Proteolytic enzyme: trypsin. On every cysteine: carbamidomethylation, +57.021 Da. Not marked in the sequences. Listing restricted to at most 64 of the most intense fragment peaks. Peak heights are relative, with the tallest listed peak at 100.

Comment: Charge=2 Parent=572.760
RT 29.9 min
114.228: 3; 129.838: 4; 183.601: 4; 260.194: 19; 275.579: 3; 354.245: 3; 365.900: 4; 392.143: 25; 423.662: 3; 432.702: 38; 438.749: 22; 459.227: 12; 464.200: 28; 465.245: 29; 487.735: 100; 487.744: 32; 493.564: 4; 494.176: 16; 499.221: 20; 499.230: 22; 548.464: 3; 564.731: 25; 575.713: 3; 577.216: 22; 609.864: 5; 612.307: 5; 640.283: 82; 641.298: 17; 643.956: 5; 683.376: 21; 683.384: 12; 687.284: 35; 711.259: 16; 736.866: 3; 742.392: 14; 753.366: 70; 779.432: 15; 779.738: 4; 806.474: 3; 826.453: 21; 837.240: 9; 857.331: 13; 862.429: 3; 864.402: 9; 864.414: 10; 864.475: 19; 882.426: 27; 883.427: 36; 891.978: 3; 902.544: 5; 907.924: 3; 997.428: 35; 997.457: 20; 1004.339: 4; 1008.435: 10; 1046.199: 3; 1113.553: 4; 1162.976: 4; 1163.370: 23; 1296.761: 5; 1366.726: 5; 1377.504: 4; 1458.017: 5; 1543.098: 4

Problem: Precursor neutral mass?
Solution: Result 1143.505 Da; calc: (m/z − 1.00728) × 2.

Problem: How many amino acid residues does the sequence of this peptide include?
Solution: It has 8 residues.

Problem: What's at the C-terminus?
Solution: The residue is lysine (K).

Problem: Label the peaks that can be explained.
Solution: {"y4": 640.283, "y5": 753.366, "y6-H2O^2": 432.702, "y7": 997.428, "b3": 392.143, "y7^2": 499.221, "y2": 260.194, "internal-LY(ph)H": 494.176, "y6-H2O": 864.402}

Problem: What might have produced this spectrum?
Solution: FDELY(ph)HLK, probability 98%

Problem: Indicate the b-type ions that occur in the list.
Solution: b3.

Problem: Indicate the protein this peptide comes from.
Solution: Disks large-associated protein 4 (DLGAP4, Q9Y2H0), residues 899 to 906.

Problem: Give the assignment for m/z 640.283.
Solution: The peak at m/z 640.283 is the ion y4, which here means the last 4 residues (YHLK), charge 1+.

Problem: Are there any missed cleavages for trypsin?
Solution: The peptide contains none.